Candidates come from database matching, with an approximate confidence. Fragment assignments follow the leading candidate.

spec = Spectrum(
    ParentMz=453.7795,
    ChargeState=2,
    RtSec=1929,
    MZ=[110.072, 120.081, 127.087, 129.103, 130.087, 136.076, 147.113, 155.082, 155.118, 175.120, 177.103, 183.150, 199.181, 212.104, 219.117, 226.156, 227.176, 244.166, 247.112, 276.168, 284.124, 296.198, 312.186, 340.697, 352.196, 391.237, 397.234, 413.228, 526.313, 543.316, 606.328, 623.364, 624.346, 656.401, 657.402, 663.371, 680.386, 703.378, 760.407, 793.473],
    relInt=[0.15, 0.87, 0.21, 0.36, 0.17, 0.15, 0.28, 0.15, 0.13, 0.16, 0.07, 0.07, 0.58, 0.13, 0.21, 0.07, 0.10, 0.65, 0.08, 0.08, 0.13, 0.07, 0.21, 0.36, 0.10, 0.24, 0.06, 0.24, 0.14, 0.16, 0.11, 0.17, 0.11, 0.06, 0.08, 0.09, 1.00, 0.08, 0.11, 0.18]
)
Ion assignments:
ion	m/z
y1 +R	175.120
y2 +T	276.168
y3 +H	413.228
y4 +L	526.313
y5 +P	623.364
y5++	312.186
y6 +G	680.386
y6++	340.697
y7 +L	793.473
b2 +LL	227.176
a2	199.181
GP-CO internal	127.087
GP internal	155.082
immonium H	110.072
Sequences that fit: {"LLGPLHTR": "99%"}
Modified residues: none | Calculated mass: 905.5447 Da | Intensity explained: 45% | Bonds covered: 7 of 7 | Specificity: one end was not made by the enzyme

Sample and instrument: For digestion, trypsin was used. Fragmentation = HCD.